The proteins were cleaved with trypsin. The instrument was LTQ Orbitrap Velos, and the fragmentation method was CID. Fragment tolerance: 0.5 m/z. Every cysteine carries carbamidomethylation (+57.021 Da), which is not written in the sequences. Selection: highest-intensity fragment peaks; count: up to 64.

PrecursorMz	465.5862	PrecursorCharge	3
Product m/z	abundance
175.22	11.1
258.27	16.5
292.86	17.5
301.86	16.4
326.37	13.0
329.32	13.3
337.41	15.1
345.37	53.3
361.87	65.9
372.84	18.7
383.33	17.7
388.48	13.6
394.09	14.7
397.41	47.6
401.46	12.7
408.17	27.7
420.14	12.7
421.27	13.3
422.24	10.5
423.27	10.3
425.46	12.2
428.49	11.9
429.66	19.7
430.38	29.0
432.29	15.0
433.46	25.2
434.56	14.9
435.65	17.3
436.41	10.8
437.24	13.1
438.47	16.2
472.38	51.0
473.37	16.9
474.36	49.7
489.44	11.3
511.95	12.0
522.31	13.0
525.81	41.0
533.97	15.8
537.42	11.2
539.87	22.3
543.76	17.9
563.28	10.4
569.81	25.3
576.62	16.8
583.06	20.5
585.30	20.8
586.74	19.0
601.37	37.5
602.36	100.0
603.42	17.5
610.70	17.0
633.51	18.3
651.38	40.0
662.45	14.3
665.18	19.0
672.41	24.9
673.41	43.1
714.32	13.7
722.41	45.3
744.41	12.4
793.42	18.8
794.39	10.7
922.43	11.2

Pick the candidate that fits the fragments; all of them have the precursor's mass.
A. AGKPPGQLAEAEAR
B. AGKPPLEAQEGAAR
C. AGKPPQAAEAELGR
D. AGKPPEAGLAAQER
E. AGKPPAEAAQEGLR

E, which is AGKPPAEAAQEGLR. Ion matches (b and y): 6 for A, 7 for B, 12 for C, 12 for D and 23 for E.

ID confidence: very high, 99%
Peak identities: 602.36 [y5]; 361.87 [b8++]; 345.37 [y3]; 474.36 [y4]; 397.41 [b9++]; 722.41 [b8]; 673.41 [y6]; 525.81 [b11++]; 651.38 [b7]; 569.81 [y11++]; 585.30 [y5-NH3]; 793.42 [b9]; 372.84 [y7++]; 603.42 [y5 isotope]; 301.86 [y5++]; 662.45 [y13++]; 437.24 [y8++]; 522.31 [b6]; 326.37 [b7++]; 744.41 [y7]; 175.22 [y1]; 794.39 [b9 isotope]